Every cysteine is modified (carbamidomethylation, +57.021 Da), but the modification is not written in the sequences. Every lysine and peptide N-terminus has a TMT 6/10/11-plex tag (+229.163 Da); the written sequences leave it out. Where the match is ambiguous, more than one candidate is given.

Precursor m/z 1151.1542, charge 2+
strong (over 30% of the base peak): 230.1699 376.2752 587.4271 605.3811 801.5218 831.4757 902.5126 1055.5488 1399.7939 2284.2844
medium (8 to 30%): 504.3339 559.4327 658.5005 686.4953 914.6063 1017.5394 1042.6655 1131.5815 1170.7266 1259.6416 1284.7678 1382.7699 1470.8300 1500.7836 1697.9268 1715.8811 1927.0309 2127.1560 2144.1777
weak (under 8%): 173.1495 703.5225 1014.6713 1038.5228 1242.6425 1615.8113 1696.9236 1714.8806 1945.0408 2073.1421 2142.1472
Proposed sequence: KVDLQQNDAPETQK
Est. probability: 99%
Mods: only the fixed ones
Elemental formula: C91[13C]12H172N23[15N]3O32
Monoisotopic mass: 2300.2945 Da
Precursor mass error: -0.3 ppm
Share of listed intensity explained: 79%
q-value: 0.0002
Protein: DNA-directed RNA polymerase subunit beta (rpoB, Q932F8)
Residues: 1166-1179
Taxon: Staphylococcus aureus
Neutral mass: 2300.294 Da
Assigned peaks: 230.1699 -> intact tag, 376.2752 -> y1, 504.3339 -> y2, 559.4327 -> a1, 587.4271 -> b1, 605.3811 -> y3, 658.5005 -> a2, 686.4953 -> b2, 801.5218 -> b3, 831.4757 -> y5, 902.5126 -> y6, 914.6063 -> b4, 1014.6713 -> a5, 1017.5394 -> y7, 1042.6655 -> b5, 1131.5815 -> y8, 1170.7266 -> b6, 1259.6416 -> y9, 1284.7678 -> b7, 1382.7699 -> b8-NH3, 1399.7939 -> b8, 1470.8300 -> b9, 1500.7836 -> y11, 1615.8113 -> y12, 1696.9236 -> b11, 1697.9268 -> b11 13C, 1714.8806 -> y13

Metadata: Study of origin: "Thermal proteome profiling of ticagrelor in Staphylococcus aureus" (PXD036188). The sample was obtained from Staphylococcus aureus. Experimental condition: tmt mix: ticagrelor doses and temperatures (2D thermal proteome profiling). Cleaved with trypsin. The measurements were made on Q Exactive.